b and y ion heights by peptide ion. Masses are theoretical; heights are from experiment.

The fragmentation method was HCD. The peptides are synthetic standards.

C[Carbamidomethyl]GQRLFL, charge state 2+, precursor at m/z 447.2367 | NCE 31
132.102;54.2% y1
218.059;17.4% b2
251.613;45.2% b4 2+
279.170;46.6% y2
308.155;37.6% b5 2+
346.118;7.3% b3
381.689;14.2% b6 2+
502.219;86.2% b4
548.355;28.3% y4
615.303;100.0% b5
676.414;54.0% y5
733.436;92.1% y6
762.372;57.8% b6

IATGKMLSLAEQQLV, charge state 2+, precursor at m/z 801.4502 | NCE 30
118.086;19.7% y1
185.128;79.5% b2
231.170;83.3% y2
286.176;25.3% b3
343.198;8.8% b4
358.212;10.7% b7 2+
359.229;32.8% y3
458.270;5.6% b9 2+
471.293;22.8% b5
487.287;11.1% y4
493.789;11.7% b10 2+
558.310;45.4% b11 2+
602.333;62.0% b6
616.330;11.5% y5
622.339;55.4% b12 2+
630.355;11.8% y11 2+
686.369;100.0% b13 2+
715.417;99.2% b7
742.911;40.3% b14 2+
802.449;78.6% b8
915.533;88.4% b9
986.570;98.7% b10
1115.613;87.3% b11
1243.672;51.1% b12
1371.730;27.3% b13
1417.772;9.1% y13

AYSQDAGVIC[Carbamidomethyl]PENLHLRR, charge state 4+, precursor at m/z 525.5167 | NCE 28
175.119;3.6% y1
235.108;4.7% b2
322.140;0.7% b3
345.533;4.2% y8 3+
398.877;8.6% y9 3+
404.749;4.6% y6 2+
436.572;5.3% y10 3+
450.198;0.9% b4
469.270;1.6% y7 2+
517.796;100.0% y8 2+
565.225;6.4% b5
597.812;73.9% y9 2+
636.262;0.9% b6
642.316;0.6% b17 3+
654.354;62.4% y10 2+
693.284;9.9% b7
703.888;3.9% y11 2+
732.399;18.3% y12 2+
767.917;4.6% y13 2+
792.352;9.9% b8
825.431;11.2% y14 2+
905.436;2.7% b9

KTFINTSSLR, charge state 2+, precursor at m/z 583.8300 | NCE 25
175.119;20.1% y1
230.150;33.6% b2
288.203;6.5% y2
375.235;5.3% y3
377.218;5.8% b3
462.267;9.1% y4
469.259;3.9% y8 2+
490.302;23.3% b4
519.783;4.7% y9 2+
563.315;56.4% y5
604.345;8.2% b5
677.358;91.7% y6
790.442;37.3% y7
937.510;85.4% y8
992.541;6.4% b9
1038.558;100.0% y9

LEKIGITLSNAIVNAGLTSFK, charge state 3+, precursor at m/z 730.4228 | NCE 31
147.113;10.0% y1
243.134;10.6% b2
294.181;7.3% y2
371.229;6.7% b3
378.237;2.2% b7 2+
381.213;14.9% y3
419.227;1.5% y8 2+
434.779;2.2% b8 2+
468.761;3.8% y9 2+
478.295;2.2% b9 2+
482.261;20.3% y4
484.313;9.3% b4
535.316;6.4% b10 2+
541.334;6.4% b5
570.835;27.0% b11 2+
595.345;7.0% y5
652.366;38.1% y6
654.419;10.2% b6
723.404;27.6% y7
755.466;8.5% b7
769.451;2.1% b15 2+
837.446;75.8% y8
868.550;6.0% b8
936.515;100.0% y9
955.582;4.3% b9
1049.599;28.3% y10
1069.625;3.1% b10
1120.636;9.5% y11
1140.662;21.6% b11
1234.679;5.4% y12
1253.746;7.1% b12
1321.711;4.0% y13